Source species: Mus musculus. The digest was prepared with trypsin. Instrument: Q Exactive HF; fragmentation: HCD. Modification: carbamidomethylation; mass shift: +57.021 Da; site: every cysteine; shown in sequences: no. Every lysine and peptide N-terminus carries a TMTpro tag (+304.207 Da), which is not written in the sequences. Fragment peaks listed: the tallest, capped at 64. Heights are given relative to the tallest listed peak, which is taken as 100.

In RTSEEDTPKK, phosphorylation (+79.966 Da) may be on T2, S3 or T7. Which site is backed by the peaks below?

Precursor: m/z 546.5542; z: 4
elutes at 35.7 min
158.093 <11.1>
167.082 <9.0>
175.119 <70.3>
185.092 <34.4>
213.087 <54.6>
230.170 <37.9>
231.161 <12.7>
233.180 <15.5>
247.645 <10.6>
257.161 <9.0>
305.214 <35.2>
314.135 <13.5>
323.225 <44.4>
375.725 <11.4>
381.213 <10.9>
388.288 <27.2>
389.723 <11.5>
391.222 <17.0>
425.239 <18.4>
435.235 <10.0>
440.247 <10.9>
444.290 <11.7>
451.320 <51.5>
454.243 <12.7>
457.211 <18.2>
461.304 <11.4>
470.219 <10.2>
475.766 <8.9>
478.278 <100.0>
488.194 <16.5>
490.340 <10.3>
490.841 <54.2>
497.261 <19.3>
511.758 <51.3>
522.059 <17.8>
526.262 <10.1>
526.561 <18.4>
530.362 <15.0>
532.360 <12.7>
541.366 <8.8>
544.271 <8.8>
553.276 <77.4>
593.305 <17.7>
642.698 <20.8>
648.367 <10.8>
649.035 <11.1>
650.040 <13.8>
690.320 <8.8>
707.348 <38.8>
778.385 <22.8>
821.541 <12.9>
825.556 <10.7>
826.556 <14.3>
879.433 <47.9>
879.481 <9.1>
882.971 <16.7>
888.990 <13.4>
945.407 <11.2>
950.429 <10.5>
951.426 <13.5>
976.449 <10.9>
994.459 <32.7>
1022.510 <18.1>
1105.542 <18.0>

Judged by b5++ at 454.243, b6++ at 511.758 and b6 at 1022.510, the fit is to T7 and not to S3. Compatible with b5++ at 454.243, b6++ at 511.758 and b6 at 1022.510: T7. Not compatible: T2. The modification is on T7: RTSEEDT[Phospho]PKK.

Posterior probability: 99%
Labelled peaks:
* 451.320 = y1
* 490.841 = y3++
* 231.161 = b1++
* 389.723 = b4++
* 454.243 = b5++
* 1022.510 = b6
* 511.758 = b6++
* 532.360 = y4-H3PO4++
* 381.213 = b4-NH3++
* 1105.542 = b7-H3PO4
* 553.276 = b7-H3PO4++
* 522.059 = prec-H3PO4++++
* 305.214 = intact tag